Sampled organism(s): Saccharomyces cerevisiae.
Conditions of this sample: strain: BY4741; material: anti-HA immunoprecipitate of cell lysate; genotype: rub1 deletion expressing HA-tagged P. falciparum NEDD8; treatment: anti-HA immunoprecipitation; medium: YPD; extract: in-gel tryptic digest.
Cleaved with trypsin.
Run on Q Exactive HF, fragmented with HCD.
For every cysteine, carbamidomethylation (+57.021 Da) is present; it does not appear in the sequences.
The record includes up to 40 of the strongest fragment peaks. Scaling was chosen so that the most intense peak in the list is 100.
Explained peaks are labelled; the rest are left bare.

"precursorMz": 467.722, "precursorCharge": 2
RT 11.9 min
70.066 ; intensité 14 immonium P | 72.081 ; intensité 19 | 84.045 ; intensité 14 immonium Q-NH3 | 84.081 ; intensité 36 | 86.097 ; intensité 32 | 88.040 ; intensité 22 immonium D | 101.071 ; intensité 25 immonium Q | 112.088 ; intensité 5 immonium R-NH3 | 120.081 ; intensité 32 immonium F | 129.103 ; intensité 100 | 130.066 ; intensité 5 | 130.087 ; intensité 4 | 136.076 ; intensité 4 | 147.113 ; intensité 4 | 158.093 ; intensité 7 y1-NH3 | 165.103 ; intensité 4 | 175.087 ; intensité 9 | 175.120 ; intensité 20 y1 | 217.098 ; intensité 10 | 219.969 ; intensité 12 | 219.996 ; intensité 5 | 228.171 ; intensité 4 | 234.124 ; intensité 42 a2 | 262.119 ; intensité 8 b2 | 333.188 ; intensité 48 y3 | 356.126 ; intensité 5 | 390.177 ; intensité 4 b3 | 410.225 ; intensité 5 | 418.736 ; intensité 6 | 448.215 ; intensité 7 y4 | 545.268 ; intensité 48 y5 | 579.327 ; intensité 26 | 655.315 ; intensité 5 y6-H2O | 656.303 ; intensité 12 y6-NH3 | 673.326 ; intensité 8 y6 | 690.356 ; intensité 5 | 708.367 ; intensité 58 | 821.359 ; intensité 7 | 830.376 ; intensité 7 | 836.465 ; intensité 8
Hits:
- NFQPDTGR [99%]
Modifications: none
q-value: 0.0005
Order not shown by the fragments: N1-F2, T6-G7